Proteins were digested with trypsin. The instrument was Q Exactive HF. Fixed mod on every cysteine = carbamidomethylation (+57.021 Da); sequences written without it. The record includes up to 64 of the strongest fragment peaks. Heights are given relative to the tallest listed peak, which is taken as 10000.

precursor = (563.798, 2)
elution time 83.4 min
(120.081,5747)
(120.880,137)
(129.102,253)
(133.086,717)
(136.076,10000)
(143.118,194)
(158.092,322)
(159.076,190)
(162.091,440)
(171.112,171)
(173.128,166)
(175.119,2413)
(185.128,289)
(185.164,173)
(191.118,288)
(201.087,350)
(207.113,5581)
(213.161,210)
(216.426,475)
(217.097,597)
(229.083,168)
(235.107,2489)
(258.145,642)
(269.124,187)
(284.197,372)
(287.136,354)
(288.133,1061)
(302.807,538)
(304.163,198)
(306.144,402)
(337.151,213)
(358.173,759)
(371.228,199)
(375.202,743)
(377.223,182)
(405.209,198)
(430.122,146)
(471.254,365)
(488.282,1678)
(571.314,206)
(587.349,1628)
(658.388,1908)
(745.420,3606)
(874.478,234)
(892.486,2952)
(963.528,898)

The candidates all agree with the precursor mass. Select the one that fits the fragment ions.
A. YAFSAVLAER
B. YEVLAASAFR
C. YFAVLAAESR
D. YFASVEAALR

The peptide is YAFSAVLAER (A).

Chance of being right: 99%
Fragment ions: 136.076: immonium Y, 120.081: immonium F, 207.113: a2, 745.420: y7, 892.486: y8, 235.107: b2, 175.119: y1, 658.388: y6, 488.282: y4, 587.349: y5, 288.133: internal AFS-H2O, 963.528: y9, 358.173: y3-NH3, 375.202: y3, 258.145: internal SAV, 217.097: b2-H2O, 306.144: internal AFS, 284.197: internal AVL, 471.254: y4-NH3, 287.136: y2-NH3, 201.087: internal AE, 158.092: y1-NH3, 185.128: internal LA, 874.478: y8-H2O, 213.161: internal VL, 371.228: internal SAVL, 304.163: y2, 143.118: internal AV-CO, 159.076: internal SA, 185.164: internal VL-CO, 171.112: internal AV